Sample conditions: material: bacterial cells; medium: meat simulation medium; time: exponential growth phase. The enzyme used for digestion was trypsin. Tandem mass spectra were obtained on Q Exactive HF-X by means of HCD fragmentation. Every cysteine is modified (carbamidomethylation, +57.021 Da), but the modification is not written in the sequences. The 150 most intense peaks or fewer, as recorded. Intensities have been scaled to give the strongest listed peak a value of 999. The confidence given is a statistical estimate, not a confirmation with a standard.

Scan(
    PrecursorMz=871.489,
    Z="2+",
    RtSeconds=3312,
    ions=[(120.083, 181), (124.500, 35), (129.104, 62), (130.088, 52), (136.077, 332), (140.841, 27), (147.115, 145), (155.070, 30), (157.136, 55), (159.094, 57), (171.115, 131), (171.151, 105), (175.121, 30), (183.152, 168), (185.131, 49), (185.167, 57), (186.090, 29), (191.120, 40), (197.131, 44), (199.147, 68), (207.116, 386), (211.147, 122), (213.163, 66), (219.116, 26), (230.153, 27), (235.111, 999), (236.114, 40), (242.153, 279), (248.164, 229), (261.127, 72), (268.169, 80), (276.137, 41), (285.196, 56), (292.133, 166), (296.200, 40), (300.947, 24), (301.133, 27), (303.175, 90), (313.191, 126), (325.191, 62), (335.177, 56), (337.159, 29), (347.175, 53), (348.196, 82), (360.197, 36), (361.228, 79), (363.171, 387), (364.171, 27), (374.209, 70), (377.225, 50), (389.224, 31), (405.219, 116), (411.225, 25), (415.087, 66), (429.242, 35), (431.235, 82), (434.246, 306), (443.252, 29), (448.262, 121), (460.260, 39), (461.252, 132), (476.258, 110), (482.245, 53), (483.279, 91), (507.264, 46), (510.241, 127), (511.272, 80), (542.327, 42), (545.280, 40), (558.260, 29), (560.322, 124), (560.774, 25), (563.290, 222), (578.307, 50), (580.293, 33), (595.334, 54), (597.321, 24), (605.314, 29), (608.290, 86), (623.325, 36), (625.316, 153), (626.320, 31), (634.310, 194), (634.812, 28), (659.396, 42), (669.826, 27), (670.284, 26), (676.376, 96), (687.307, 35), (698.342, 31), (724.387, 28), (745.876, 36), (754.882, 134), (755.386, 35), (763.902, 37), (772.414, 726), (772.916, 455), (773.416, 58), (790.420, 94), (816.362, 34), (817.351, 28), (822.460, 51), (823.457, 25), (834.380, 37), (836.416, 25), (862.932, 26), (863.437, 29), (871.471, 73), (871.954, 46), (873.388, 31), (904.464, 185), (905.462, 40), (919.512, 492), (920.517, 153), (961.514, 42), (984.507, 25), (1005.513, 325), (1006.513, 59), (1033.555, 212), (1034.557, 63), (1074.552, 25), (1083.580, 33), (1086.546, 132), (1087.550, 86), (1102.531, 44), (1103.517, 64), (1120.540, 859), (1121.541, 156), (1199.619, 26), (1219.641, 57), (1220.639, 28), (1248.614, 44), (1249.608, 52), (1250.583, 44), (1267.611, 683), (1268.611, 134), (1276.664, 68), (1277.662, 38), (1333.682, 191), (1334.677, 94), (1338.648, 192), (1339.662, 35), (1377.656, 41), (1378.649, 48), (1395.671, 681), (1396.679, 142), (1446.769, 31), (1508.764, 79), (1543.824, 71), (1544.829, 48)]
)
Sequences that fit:
- VVPLGGWNPYVVSAQR [99%]
Mods: none
Monoisotopic mass: 1740.9311 Da
Bonds covered: 12 of 15
Neutral mass: 1740.963 Da
Order not fixed by the main ion series: S13-Q15
Labelled peaks:
immonium Y	136.077
immonium W	159.094
a2	171.151
y1	175.121
b2	199.147
int. PLG	268.169
b3	296.200
int. GGW	301.133
int. PLGG	325.191
int. PYV	360.197
y8++	460.260
y4	461.252
int. PLGGW	511.272
y5	560.322
int. PLGGWN	625.316
int. PLGGWN M+1	626.320
y6	659.396
y14-NH3++	763.902
y14++	772.414
y14++ M+1	772.916
y14++ M+2	773.416
y7	822.460
y7 M+1	823.457
y8	919.512
y8 M+1	920.517
y9	1033.555
y9 M+1	1034.557
b10	1083.580
y10	1219.641
y10 M+1	1220.639
y11	1276.664
y11 M+1	1277.662
y12	1333.682
y12 M+1	1334.677
y13	1446.769
y14	1543.824
y14 M+1	1544.829
Looks chimeric with: YAIGAFNTNNLEWTK/2 at m/z 871.44, with y1 147.115, b2 235.111, y2 248.164, b3 348.196, b4 405.219, y3 434.246, b5 476.258, y4 563.290, b6 623.325, y5 676.376, y6 790.420, y7 904.464, y8 1005.513